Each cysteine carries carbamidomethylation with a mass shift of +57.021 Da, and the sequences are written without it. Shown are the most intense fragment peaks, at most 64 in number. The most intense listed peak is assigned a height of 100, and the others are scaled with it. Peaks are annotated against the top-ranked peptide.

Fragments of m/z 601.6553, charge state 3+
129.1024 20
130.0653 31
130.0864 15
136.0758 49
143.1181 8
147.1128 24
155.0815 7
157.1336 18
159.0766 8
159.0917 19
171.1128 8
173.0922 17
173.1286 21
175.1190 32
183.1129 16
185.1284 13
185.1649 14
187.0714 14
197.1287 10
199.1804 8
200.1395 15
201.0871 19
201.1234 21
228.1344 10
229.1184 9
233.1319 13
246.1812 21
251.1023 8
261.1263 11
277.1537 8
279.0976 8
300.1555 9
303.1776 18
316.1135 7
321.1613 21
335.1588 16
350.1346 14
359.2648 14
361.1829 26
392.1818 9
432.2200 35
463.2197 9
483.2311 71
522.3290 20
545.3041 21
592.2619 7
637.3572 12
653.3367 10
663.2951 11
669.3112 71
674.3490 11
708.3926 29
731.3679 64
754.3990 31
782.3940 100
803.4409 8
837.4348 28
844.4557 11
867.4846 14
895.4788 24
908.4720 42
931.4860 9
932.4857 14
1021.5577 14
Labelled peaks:
147.11: y1
246.18: y2
359.26: y3
522.33: y4
637.36: y5
708.39: y6
837.43: y7
908.47: y8
1021.56: y9
483.23: b4
669.31: b5
335.16: b5++
782.39: b6
895.48: b7
129.10: y1-H2O
130.09: y1-NH3
754.40: a6
867.48: a7
157.13: internal LA-CO
159.08: internal AD-CO
173.09: internal AE-CO
185.13: internal LA
187.07: internal AD
201.09: internal AE
251.10: internal DY-CO
277.15: internal YL
279.10: internal DY
316.11: internal EAD
350.13: internal ADY
392.18: internal DYL
463.22: internal ADYL
136.08: imm(Y)
159.09: imm(W)
Candidate peptides:
* RPNDWLLAEADYLVK (prob. 99%)
Molecular formula: C83H127N21O24
Bond coverage: 11 of 14
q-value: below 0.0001
Protein match: Uroporphyrin-III C-methyltransferase HemX (hemX, B6EPJ9)
Species: Aliivibrio salmonicida
Measured neutral mass: 1801.944 Da
Order not shown by the fragments: R1-D4

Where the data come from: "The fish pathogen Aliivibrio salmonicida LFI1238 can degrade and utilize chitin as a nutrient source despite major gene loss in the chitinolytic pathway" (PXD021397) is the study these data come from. The sample derives from Aliivibrio salmonicida LFI1238. The sample: strain: LFI1238; medium: minimal medium with 1% beta-chitin as sole carbon source; time: mid-exponential phase. The enzyme used for digestion was trypsin. Fragment spectra were generated by HCD and measured on Q Exactive.